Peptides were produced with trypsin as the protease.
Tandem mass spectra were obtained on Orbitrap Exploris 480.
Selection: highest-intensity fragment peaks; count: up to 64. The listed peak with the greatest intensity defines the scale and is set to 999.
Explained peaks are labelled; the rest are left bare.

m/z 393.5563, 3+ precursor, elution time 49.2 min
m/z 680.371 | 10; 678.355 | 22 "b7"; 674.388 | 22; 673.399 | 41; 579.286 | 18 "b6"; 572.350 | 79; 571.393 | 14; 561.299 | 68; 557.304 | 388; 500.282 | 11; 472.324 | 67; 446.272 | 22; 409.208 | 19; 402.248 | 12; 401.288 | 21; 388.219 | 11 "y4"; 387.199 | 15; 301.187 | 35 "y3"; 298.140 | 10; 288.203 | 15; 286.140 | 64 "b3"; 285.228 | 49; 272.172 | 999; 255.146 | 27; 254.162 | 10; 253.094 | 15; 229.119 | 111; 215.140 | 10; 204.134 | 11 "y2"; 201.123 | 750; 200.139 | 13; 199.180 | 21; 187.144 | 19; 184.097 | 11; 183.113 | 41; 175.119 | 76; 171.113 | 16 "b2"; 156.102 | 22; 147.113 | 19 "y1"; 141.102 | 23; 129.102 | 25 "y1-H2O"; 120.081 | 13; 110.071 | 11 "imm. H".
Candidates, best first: {"GLDHVGVLSPGK": "90%"}
Monoisotopic mass: 1177.6455 Da; Mass error: +1.3 ppm; Share of listed intensity explained: 7%; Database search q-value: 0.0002; Neutral mass: 1177.647 Da; Cleavage: one end was not made by the enzyme; Residues the ladder does not order: G1-L2, H4-G6